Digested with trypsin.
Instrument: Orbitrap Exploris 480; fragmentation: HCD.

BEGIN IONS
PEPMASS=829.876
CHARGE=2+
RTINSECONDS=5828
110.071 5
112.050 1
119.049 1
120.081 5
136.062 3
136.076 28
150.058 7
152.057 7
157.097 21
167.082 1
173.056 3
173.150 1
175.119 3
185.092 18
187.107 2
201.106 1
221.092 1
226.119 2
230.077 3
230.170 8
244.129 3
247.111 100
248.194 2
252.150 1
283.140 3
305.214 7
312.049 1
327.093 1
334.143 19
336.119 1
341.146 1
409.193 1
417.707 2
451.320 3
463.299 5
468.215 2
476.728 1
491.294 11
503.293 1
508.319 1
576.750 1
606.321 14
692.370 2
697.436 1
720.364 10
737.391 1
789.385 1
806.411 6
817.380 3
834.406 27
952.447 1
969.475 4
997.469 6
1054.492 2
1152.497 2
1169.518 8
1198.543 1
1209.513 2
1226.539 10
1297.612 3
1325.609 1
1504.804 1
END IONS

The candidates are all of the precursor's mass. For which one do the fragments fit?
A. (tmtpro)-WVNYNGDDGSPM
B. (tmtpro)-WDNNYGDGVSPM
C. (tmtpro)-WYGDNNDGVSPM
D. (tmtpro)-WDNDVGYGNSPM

It is B, (tmtpro)-WDNNYGDGVSPM. The b and y ions that match come to 5 for A, 12 for B, 8 for C and 7 for D.

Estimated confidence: near certain, 99%
Matched peaks:
* 136.076 = immonium Y
* 150.058 = y1
* 157.097 = internal-GV
* 167.082 = internal-SP-18
* 173.056 = internal-GD
* 185.092 = internal-SP
* 187.107 = internal-VS
* 221.092 = internal-YG
* 226.119 = internal-GVS-18
* 230.077 = internal-DN
* 244.129 = internal-GVS
* 247.111 = y2
* 305.214 = cleaved tag
* 334.143 = y3
* 336.119 = internal-YGD
* 463.299 = a1
* 491.294 = b1
* 606.321 = b2
* 692.370 = a3
* 720.364 = b3
* 806.411 = a4
* 817.380 = b4-17
* 834.406 = b4
* 969.475 = a5
* 997.469 = b5
* 1054.492 = b6
* 1152.497 = b7-17
* 1169.518 = b7
* 1198.543 = a8
* 1209.513 = b8-17
* 1226.539 = b8
* 1297.612 = a9
* 1325.609 = b9